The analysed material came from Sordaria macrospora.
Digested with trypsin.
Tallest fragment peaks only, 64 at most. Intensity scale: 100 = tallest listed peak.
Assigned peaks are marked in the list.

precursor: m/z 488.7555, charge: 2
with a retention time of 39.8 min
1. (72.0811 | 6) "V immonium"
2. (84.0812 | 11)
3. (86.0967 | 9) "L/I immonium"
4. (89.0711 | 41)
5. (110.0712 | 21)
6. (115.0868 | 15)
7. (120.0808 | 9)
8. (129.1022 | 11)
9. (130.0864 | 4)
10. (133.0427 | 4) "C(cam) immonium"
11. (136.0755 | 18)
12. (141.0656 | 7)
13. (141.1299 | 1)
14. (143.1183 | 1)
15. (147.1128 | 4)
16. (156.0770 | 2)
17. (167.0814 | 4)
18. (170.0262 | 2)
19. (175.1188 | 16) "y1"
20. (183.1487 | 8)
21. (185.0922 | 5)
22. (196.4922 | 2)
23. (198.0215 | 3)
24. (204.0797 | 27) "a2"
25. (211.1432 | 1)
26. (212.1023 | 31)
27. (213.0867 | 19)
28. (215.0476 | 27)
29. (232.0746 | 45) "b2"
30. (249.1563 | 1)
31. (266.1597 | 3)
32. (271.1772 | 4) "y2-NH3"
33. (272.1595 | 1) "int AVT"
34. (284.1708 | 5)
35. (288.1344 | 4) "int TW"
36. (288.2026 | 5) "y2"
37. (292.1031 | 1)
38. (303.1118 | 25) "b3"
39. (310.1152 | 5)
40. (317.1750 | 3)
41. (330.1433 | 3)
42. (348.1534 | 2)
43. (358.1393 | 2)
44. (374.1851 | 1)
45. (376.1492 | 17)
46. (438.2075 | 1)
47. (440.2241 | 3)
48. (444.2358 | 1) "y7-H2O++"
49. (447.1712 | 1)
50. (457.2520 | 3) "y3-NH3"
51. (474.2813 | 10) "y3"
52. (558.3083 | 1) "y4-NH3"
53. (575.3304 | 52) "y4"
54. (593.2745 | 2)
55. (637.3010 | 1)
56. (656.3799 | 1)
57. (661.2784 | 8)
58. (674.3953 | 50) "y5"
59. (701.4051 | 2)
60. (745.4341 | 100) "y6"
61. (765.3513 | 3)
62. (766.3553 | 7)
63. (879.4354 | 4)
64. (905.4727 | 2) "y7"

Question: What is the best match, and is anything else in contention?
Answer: AC(cam)AVTWLR (confidence 0.99)

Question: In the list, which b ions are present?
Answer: b2 and b3.

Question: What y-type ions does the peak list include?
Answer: y1, y2, y3, y4, y5, y6 and y7.